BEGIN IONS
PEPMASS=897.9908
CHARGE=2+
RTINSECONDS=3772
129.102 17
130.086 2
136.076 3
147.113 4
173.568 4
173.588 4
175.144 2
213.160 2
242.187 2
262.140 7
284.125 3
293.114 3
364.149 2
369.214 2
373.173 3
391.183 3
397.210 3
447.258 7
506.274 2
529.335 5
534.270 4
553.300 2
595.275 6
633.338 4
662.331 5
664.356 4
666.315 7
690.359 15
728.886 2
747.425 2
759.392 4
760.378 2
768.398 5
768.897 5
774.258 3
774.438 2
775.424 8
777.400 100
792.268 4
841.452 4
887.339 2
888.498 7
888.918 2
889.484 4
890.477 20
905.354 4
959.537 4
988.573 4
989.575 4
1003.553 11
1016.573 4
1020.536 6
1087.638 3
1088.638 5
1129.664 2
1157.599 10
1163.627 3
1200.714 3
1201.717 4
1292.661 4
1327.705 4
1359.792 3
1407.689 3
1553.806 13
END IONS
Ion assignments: y1+ = 147.113; y2+ = 262.140; y3+ = 391.183; y5+ = 595.275; y6+ = 666.315; y9+ = 1020.536; y10+ = 1157.599; y12+ = 1327.705; y12++ = 664.356; y14+ = 1553.806; y14++ = 777.400; y15++ = 841.452; b2+ = 242.187; b11+ = 1200.714; y1-H2O+ = 129.102; y1-NH3+ = 130.086; y3-H2O+ = 373.173; y14-H2O++ = 768.398; y14-NH3++ = 768.897; p-NH3++ = 889.484; internal-PEG = 284.125; internal-PEGL = 397.210; internal-PEGLH = 534.270; internal-PEGLHQ = 662.331; b11+ iso1 = 1201.717
Possible identities:
1. LKPEGLHQLLAGFEDK (0.99)
Modified residues: none
Theoretical neutral mass: 1793.9676 Da
Error: -0.3 ppm
Matched intensity: 58%
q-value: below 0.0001
Organism: Mus musculus
Observed mass: 1793.967 Da
Order not shown by the fragments: P3-E4, G5-L6, Q8-L10, G12-F13
Another precursor seems to contribute: YEAAGTLVTLSSAPTAIK (2+, m/z 896.99): b2+ = 293.114; b3+ = 364.149; y5+ = 529.335; y8+ = 774.438; y10+ = 988.573; y11+ = 1087.638

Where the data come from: The biological source of the sample is Mus musculus. Sample details: material: lacrimal gland; strain: BALB/c; health: healthy control; time: 38 weeks of age; extract: urea lysate, S-Trap tryptic digest. Enzymatic digestion was performed using trypsin. The instrument was Orbitrap Fusion ETD, and the fragmentation method was HCD.